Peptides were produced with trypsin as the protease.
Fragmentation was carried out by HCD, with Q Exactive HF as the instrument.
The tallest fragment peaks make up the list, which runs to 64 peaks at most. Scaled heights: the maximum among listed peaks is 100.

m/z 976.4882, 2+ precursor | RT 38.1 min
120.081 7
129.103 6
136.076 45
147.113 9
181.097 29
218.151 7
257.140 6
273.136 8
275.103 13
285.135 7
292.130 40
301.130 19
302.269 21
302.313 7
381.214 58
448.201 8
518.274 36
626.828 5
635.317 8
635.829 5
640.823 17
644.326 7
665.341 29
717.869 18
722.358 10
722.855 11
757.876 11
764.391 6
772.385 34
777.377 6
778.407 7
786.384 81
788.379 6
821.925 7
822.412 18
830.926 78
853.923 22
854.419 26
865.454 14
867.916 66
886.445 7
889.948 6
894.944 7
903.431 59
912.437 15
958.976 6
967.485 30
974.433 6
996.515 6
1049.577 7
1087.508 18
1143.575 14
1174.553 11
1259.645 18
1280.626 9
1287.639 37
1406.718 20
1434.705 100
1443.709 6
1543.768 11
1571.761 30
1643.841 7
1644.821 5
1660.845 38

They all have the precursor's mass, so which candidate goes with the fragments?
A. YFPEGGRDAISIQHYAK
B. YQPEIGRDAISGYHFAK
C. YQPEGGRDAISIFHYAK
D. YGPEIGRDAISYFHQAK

C - YQPEGGRDAISIFHYAK.

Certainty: 99%
Interpreted peaks: 120.081: imm. F | 129.103: y1-18 | 136.076: imm. Y | 147.113: y1 | 218.151: y2 | 257.140: int FH-28 | 273.136: int HY-28 | 275.103: b2-17 | 285.135: int FH | 292.130: b2 | 301.130: int HY | 381.214: y3 | 448.201: int FHY | 518.274: y4 | 635.317: b12-18^2 | 644.326: b12^2 | 665.341: y5 | 717.869: y13^2 | 777.377: b14-18^2 | 786.384: b14^2 | 788.379: b7 | 821.925: y15-18^2 | 822.412: y15-17^2 | 830.926: y15^2 | 865.454: y7 | 867.916: b15^2 | 886.445: y16-17^2 | 903.431: b16^2 | 967.485: precursor-18^2 | 974.433: b9 | 1049.577: y9 | 1087.508: b10 | 1174.553: b11 | 1259.645: a12 | 1287.639: b12 | 1434.705: b13 | 1543.768: a14 | 1571.761: b14 | 1660.845: y15